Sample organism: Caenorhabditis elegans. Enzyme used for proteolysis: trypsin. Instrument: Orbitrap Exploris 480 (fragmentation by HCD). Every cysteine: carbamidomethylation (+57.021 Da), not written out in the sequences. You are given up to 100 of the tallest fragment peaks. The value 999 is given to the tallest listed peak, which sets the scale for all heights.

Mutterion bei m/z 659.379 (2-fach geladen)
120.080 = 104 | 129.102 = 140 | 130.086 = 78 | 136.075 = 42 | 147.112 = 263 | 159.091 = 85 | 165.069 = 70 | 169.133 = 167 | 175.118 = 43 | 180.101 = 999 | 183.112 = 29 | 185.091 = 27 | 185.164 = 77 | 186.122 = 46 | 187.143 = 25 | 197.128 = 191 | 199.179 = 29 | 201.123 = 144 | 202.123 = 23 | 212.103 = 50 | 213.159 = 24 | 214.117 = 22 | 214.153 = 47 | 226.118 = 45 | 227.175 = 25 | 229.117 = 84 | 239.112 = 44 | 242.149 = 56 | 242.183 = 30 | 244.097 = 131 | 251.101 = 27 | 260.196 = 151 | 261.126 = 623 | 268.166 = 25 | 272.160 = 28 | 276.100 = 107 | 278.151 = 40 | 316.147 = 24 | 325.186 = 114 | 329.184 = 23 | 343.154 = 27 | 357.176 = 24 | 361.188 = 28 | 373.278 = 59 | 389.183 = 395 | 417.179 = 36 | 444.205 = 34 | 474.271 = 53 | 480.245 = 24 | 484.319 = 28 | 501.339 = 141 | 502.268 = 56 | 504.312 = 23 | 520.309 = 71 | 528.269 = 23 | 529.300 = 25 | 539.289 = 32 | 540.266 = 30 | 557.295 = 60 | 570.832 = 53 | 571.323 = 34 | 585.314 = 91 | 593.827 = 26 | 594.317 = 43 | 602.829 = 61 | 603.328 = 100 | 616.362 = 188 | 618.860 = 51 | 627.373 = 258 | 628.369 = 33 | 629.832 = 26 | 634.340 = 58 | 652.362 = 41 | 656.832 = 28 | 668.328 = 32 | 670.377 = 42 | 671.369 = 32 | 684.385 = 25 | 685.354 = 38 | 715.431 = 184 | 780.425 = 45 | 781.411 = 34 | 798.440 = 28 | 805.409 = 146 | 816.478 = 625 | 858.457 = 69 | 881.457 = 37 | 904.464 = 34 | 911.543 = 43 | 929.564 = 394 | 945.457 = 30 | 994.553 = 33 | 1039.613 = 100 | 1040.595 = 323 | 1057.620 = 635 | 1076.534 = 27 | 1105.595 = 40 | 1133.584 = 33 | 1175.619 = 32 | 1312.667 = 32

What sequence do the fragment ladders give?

The precursor is at m/z 659.379, its charge is 2+, and its neutral mass is 1316.743 Da.

y ladder, starting at 19.018 for water plus a proton, read from the C-terminus:
y1 147.112: +128.094 = K
y2 260.196: +113.084 = L/I
y3 373.278: +113.082 = L/I
y4 501.339: +128.061 = Q
y5 616.362: +115.023 = D
y6 715.431: +99.069 = V
y7 816.478: +101.047 = T
y8 929.564: +113.086 = L/I
y9 1057.620: +128.056 = Q
Mass difference, last y ion to MH+: 260.13 = a mass that would fit L/I + M(+15.99), or P + Y

b ladder from the N-terminus, baseline proton = 1.007:
b2 261.126: +260.119 = a mass that would fit L/I + M(+15.99), or P + Y
b3 389.183: +128.057 = Q
b4 502.268: +113.085 = L/I
b? 945.457: +443.189 = a gap of unknown composition
The whole peptide (MH+ - H2O) lies 354.28 above the last b ion, matching a gap of unknown composition

Result: [gap 260.119]QLTVDQLLK, incomplete where a mass is shown. Leu and Ile weigh the same, so both are written L.

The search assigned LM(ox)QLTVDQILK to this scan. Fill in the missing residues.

260.119 = LM(ox) (calculated 260.119)
Its calculated mass is 1316.737 Da, and the precursor gives 1316.743.

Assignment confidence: highly likely, 90%
Matched peaks: 147.112 -> y1, 260.196 -> y2, 373.278 -> y3, 501.339 -> y4, 616.362 -> y5, 715.431 -> y6, 816.478 -> y7, 929.564 -> y8, 1057.620 -> y9, 602.829 -> y10^2, 261.126 -> b2, 389.183 -> b3, 502.268 -> b4, 945.457 -> b8, 129.102 -> y1-H2O, 130.086 -> y1-NH3, 242.183 -> y2-H2O, 911.543 -> y8-H2O, 1039.613 -> y9-H2O, 1040.595 -> y9-NH3, 520.309 -> y9-H2O^2, 570.832 -> y10-CH4SO^2, 593.827 -> y10-H2O^2, 594.317 -> y10-NH3^2, 197.128 -> b2-CH4SO, 325.186 -> b3-CH4SO, 685.354 -> b6-NH3, 994.553 -> b9-CH4SO, 361.188 -> a3, 474.271 -> a4, 627.373 -> parent-CH4SO^2, 183.112 -> internal TV-H2O, 199.179 -> internal IL-CO, 201.123 -> internal TV, 214.153 -> internal QL-CO, 227.175 -> internal IL, 242.149 -> internal QL, 276.100 -> internal M(ox)Q, 316.147 -> internal TVD, 357.176 -> internal DQI, 444.205 -> internal TVDQ